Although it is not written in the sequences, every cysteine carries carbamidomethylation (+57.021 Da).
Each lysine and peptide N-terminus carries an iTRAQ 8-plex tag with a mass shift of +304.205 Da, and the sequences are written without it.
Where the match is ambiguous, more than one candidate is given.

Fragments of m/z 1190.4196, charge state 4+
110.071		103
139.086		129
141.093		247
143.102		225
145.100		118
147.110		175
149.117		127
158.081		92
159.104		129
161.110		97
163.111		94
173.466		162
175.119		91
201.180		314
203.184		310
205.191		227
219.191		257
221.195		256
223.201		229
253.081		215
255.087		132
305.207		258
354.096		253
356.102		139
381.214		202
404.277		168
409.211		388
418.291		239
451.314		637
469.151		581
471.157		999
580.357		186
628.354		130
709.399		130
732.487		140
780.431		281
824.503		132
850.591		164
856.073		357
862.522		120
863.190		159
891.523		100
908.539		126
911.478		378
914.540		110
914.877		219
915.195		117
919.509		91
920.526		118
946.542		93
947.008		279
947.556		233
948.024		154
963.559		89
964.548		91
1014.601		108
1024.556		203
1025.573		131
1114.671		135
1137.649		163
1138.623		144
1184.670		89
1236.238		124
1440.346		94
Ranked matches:
  LKPAFIKPYGTVTAANSSFLTDGASAVLIMAEEK with an M+1 precursor: 45%
  LKPAFIKPYGTVTAAN[Deamidated]SSFLTDGASAVLIMAEEK: 30%
  other: 25%
A deamidated peptide is hard to tell from a heavier isotope of the unmodified one.
Measured neutral mass: 4757.649 Da (M+1 peak)
Fragment matches under the best match: 451.314 -> y1 | 580.357 -> y2 | 709.399 -> y3 | 780.431 -> y4 | 911.478 -> y5 | 1024.556 -> y6 | 1137.649 -> y7 | 418.291 -> b1 | 850.591 -> b2 | 856.073 -> b7²⁺ | 1114.671 -> b12²⁺ | 1236.238 -> b15²⁺ | 824.503 -> b15³⁺ | 862.522 -> b16³⁺ | 891.523 -> b17³⁺ | 920.526 -> b18³⁺

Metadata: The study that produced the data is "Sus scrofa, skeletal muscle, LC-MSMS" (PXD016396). The sample analysed here came from Sus scrofa domesticus. The sample: run type: fraction series; strain: Duroc x Landrace x Large White crossbred; material: longissimus dorsi skeletal muscle; multiplexed diets: control (1.31% lysine), lysine deficiency (0.83% lysine), lysine rescue, pooled reference; fraction: 10. Digested with trypsin. MS2 spectra: HCD, acquired on Orbitrap Fusion.